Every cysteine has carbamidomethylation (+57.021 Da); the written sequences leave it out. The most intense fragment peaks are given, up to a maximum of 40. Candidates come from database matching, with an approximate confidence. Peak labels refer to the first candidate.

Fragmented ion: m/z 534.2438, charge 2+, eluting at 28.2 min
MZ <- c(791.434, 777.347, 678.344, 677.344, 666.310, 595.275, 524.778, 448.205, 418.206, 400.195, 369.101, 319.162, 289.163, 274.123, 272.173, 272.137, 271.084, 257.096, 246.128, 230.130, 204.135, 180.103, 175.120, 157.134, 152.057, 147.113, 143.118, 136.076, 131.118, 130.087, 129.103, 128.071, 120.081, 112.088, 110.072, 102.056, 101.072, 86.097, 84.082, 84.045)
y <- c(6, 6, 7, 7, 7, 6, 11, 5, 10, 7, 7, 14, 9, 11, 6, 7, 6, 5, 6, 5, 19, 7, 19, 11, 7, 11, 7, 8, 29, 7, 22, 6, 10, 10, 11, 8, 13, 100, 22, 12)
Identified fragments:
- y1, 147.11
- y2, 204.14
- y3, 319.16
- y4, 448.21
- y5, 595.28
- y6, 666.31
- b2, 274.12
- y1-H2O, 129.10
- y1-NH3, 130.09
- y7-NH3, 777.35
- a2, 246.13
- E-H2O immonium, 84.05
- K-NH3 immonium, 84.08
- L/I immonium, 86.10
- Q immonium, 101.07
- E immonium, 102.06
- F immonium, 120.08
Rank 1: LCQAFEN[Deamidated]GK
Match confidence: very high, 99%
Next best: none
Modified residues: deamidation on N7; Elemental formula: C45H70N12O16S; Error: -2.2 ppm; Bonds covered: 7 of 8; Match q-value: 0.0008; Residues the ladder does not order: L1-C2

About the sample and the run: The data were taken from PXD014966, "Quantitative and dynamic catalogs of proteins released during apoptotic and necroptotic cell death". organism=Homo sapiens. Conditions of this sample: time: 3 h; method: label-free. The sample was digested using trypsin. Ions fragmented via HCD.